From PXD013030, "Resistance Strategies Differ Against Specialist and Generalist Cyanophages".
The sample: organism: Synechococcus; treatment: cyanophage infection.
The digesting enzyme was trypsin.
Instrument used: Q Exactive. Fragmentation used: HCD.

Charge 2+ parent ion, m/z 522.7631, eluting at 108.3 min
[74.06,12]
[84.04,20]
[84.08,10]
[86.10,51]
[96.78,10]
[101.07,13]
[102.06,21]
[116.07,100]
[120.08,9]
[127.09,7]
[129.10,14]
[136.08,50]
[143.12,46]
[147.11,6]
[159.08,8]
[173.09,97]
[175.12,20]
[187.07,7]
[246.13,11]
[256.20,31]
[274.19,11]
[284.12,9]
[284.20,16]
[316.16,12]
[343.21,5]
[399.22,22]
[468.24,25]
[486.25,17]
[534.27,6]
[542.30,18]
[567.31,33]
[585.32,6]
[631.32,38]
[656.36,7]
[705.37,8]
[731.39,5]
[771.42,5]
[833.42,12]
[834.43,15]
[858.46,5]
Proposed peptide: (cam)-IIDSVASEGP, 0.75; or other, 0.25
Explained peaks: 84.04 -> imm(E-H2O) | 86.10 -> imm(L/I) | 102.06 -> imm(E) | 116.07 -> y1 | 143.12 -> a1 | 159.08 -> AS internal | 173.09 -> y2 | 187.07 -> EG internal | 256.20 -> a2 | 284.12 -> y3-H2O | 284.20 -> b2 | 399.22 -> b3 | 468.24 -> b4-H2O | 486.25 -> b4 | 567.31 -> b5-H2O | 585.32 -> b5 | 656.36 -> b6